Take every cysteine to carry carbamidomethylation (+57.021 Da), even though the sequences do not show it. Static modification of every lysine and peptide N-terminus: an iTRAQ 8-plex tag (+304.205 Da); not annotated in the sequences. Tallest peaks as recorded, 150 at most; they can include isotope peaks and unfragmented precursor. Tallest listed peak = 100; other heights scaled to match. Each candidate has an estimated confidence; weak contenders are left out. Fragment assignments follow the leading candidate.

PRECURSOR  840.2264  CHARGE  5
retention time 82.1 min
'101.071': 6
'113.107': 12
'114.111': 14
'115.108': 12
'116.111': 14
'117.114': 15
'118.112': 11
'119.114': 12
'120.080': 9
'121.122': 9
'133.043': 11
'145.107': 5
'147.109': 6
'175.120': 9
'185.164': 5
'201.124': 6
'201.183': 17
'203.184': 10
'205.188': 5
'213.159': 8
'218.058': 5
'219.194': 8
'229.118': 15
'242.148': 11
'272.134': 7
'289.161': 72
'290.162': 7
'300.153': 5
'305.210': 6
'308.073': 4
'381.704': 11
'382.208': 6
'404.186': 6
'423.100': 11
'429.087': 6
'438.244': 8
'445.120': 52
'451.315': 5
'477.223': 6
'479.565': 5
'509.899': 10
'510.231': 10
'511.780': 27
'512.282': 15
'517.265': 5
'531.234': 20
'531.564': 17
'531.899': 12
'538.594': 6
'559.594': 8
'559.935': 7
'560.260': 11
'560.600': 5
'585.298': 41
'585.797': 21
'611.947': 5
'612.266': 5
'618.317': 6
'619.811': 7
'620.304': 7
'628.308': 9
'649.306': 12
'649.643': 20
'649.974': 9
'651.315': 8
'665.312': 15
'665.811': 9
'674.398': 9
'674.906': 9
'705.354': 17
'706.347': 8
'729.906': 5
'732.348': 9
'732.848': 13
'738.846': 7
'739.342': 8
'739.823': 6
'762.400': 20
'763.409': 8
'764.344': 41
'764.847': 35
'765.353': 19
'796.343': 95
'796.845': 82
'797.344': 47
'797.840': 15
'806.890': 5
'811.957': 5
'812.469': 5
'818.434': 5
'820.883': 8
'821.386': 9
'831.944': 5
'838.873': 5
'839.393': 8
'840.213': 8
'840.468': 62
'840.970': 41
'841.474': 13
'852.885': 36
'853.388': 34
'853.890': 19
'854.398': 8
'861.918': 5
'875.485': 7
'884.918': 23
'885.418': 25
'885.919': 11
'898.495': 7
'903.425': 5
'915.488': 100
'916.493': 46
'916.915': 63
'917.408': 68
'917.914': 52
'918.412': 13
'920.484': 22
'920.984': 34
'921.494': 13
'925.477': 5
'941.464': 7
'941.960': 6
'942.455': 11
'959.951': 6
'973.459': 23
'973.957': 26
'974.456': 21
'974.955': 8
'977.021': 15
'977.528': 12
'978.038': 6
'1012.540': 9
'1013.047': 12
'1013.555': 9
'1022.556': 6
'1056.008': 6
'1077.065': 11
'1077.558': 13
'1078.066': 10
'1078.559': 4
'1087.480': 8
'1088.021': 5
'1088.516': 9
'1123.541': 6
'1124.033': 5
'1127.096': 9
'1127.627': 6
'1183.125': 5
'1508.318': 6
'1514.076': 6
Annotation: 175.120 is y1 | 289.161 is y2 | 404.186 is y3 | 517.265 is y4 | 618.317 is y5 | 705.354 is y6 | 818.434 is y7 | 915.488 is y8 | 674.398 is y9^2 | 811.957 is y11^2 | 920.484 is y13^2 | 977.021 is y14^2 | 1012.540 is y15^2 | 1077.065 is y16^2 | 1183.125 is y18^2 | 762.400 is b4 | 381.704 is b4^2 | 875.485 is b5 | 438.244 is b5^2 | 1022.556 is b6 | 511.780 is b6^2 | 585.298 is b7^2 | 665.312 is b8^2 | 796.343 is b10^2 | 852.885 is b11^2 | 916.915 is b12^2 | 973.459 is b13^2 | 272.134 is y2-17 | 729.906 is y10-17^2 | 831.944 is y12-17^2 | 840.213 is precursor^5 | 185.164 is LV-28 internal | 201.124 is IS internal | 213.159 is LV internal | 218.058 is CG internal | 229.118 is DL internal | 242.148 is IQ internal | 300.153 is VEA internal | 308.073 is M[Oxidation]C internal | 423.100 is CM[Oxidation]D internal | 101.071 is immonium Q | 133.043 is immonium C(cam) | 305.210 is cleaved tag | 113.107 is reporter | 114.111 is reporter | 115.108 is reporter | 116.111 is reporter | 117.114 is reporter | 118.112 is reporter | 119.114 is reporter | 121.122 is reporter | 290.162 is y2 M+1 | 382.208 is b4^2 M+1 | 512.282 is b6^2 M+1 | 585.797 is b7^2 M+1 | 665.811 is b8^2 M+1 | 674.906 is y9^2 M+1 | 706.347 is y6 M+1 | 763.409 is b4 M+1 | 796.845 is b10^2 M+1 | 797.344 is b10^2 M+2 | 797.840 is b10^2 M+3 | 812.469 is y11^2 M+1 | 853.388 is b11^2 M+1 | 853.890 is b11^2 M+2 | 854.398 is b11^2 M+3 | 916.493 is y8 M+1 | 917.408 is b12^2 M+1 | 917.914 is b12^2 M+2 | 918.412 is b12^2 M+3 | 920.984 is y13^2 M+1 | 921.494 is y13^2 M+2 | 973.957 is b13^2 M+1 | 974.456 is b13^2 M+2 | 974.955 is b13^2 M+3 | 977.528 is y14^2 M+1 | 978.038 is y14^2 M+2 | 1013.047 is y15^2 M+1 | 1013.555 is y15^2 M+2 | 1077.558 is y16^2 M+1 | 1078.066 is y16^2 M+2 | 1078.559 is y16^2 M+3
Candidates, best first: {"RGEDLFM[Oxidation]CM[Oxidation]DIQLVEALCGFQKPISTLDNR": 0.99}
Chemical formula: C166[13C]14H294N48[15N]2O56S4
Precursor mass error: -0.8 ppm
Share of listed intensity explained: 66%
Cleavages seen: 23 of 29
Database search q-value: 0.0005
Order not fixed by the main ion series: R1-D4, M9-D10, C18-G19, F20-Q21

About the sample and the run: The sample was obtained from Rattus rattus. Recorded for this sample: material: INS-1E insulinoma cells; strain: INS-1E. Proteins were digested with trypsin. Acquired on LTQ Orbitrap Velos with HCD.